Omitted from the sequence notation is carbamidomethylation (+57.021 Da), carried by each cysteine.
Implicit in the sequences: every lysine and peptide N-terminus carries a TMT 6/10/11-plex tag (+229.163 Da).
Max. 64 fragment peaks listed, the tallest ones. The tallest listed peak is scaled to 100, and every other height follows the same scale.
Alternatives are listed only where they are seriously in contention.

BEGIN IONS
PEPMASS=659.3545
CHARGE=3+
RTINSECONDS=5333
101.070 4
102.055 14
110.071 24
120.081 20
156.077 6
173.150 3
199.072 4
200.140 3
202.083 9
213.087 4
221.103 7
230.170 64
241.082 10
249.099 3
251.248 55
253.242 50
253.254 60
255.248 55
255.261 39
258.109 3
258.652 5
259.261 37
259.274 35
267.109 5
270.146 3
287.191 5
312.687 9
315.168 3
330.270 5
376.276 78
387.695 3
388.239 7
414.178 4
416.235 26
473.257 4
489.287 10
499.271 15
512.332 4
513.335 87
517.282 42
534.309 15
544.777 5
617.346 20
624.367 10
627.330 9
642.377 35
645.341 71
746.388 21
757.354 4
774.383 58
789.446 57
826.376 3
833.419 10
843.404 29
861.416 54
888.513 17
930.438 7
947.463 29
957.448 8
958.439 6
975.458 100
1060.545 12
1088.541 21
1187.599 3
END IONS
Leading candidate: GETQESNLVFEHK
Confidence: secure
Modified residues: only the fixed ones | Explained intensity: 70% | Backbone bonds with an ion: 12 of 12 | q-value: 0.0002 | Organism: Mytilus galloprovincialis | Observed mass: 1975.042 Da | Residues the ladder does not order: none
Assignments: 101.07 -> Imm-Q, 102.06 -> Imm-E, 110.07 -> Imm-H, 120.08 -> Imm-F, 202.08 -> int. SN, 230.17 -> cleaved tag, 249.10 -> int. EH-H2O, 258.11 -> int. QE, 267.11 -> int. EH, 287.19 -> b(1), 312.69 -> y(3)-H2O 2+, 315.17 -> int. SNL, 376.28 -> y(1), 388.24 -> a(2), 414.18 -> int. FEH, 416.24 -> b(2), 489.29 -> a(3), 499.27 -> b(3)-H2O, 513.34 -> y(2), 517.28 -> b(3), 617.35 -> a(4), 624.37 -> y(3)-H2O, 627.33 -> b(4)-H2O, 642.38 -> y(3), 645.34 -> b(4), 746.39 -> a(5), 757.35 -> b(5)-NH3, 774.38 -> b(5), 789.45 -> y(4), 833.42 -> a(6), 843.40 -> b(6)-H2O, 861.42 -> b(6), 888.51 -> y(5), 947.46 -> a(7), 957.45 -> b(7)-H2O, 958.44 -> b(7)-NH3, 975.46 -> b(7), 1060.55 -> a(8), 1088.54 -> b(8)

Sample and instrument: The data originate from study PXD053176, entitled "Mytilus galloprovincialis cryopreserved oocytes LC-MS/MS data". This one is from Mytilus galloprovincialis. The sample: material: oocytes; multiplexed conditions: seawater control, DMSO 1.5 M, ethylene glycol 1.5 M, each cryoprotectant with flash freezing or monitored slow freezing; fraction: 3. The digesting enzyme was trypsin. Acquired on LTQ Orbitrap Elite.